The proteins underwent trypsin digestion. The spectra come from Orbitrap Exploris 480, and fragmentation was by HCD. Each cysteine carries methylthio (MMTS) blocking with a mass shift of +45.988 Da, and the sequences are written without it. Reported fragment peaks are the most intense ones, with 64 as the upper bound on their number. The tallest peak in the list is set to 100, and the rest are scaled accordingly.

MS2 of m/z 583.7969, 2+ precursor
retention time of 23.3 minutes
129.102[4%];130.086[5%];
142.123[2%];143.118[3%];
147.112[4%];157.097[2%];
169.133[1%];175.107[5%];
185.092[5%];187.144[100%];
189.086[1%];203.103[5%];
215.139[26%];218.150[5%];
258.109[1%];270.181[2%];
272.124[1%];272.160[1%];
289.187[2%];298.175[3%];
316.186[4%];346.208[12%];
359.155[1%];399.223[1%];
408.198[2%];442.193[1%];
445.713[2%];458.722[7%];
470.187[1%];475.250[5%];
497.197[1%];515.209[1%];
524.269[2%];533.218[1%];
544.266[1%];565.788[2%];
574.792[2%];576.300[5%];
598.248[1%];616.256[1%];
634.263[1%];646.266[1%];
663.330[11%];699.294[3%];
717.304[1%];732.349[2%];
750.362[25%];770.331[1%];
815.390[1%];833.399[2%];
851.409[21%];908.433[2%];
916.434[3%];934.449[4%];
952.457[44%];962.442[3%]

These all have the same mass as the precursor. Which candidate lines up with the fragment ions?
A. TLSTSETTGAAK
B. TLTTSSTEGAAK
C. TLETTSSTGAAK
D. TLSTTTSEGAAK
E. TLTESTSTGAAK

Option B.

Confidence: 0.99
Assigned peaks:
129.102: y1-H2O
130.086: y1-NH3
147.112: y1
175.107: TT-CO internal
185.092: TT-H2O internal
187.144: a2
189.086: TS internal
203.103: TT internal
215.139: b2
218.150: y2
258.109: EGA internal
272.160: y3-NH3
289.187: y3
298.175: b3-H2O
316.186: b3
346.208: y4
359.155: TEGA internal
399.223: b4-H2O
475.250: y5
524.269: y11-H2O++
574.792: prec-H2O++
576.300: y6
663.330: y7
732.349: y8-H2O
750.362: y8
833.399: y9-H2O
851.409: y9
934.449: y10-H2O
952.457: y10